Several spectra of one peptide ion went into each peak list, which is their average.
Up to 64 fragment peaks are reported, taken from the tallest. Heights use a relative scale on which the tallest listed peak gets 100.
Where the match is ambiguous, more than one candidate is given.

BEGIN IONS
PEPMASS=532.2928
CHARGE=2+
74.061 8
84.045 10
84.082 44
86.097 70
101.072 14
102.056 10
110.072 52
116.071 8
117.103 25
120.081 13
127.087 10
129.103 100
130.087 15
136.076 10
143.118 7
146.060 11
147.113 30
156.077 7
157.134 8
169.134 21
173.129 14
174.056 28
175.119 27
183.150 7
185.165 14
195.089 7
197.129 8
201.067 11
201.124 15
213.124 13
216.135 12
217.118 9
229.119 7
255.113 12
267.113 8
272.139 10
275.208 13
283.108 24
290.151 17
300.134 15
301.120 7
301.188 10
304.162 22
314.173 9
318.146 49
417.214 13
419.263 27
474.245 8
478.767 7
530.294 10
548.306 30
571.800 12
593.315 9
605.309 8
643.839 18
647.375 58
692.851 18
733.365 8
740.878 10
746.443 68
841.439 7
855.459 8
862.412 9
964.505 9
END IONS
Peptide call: VW(+31.99)VVEGSKK
Estimated probability: 99%
Lower-ranked matches: nothing close
Mods: dioxidation on W2
Calculated monoisotopic mass: 1062.5710 Da
Share of listed intensity explained: 45%
Backbone bonds with an ion: 7 of 8
Fragment annotation: y1+ = 147.11 | y2+ = 275.21 | y4+ = 419.26 | y5+ = 548.31 | y6+ = 647.38 | y7+ = 746.44 | y8+ = 964.51 | b2+ = 318.15 | b3+ = 417.21 | y1-H2O+ = 129.10 | y1-NH3+ = 130.09 | y5-H2O+ = 530.29 | y8-NH3++ = 474.25 | b2-H2O+ = 300.13 | a2+ = 290.15 | E-H2O immonium = 84.05 | K-NH3 immonium = 84.08 | E immonium = 102.06

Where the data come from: The material is from Escherichia coli. Acquired with HCD fragmentation.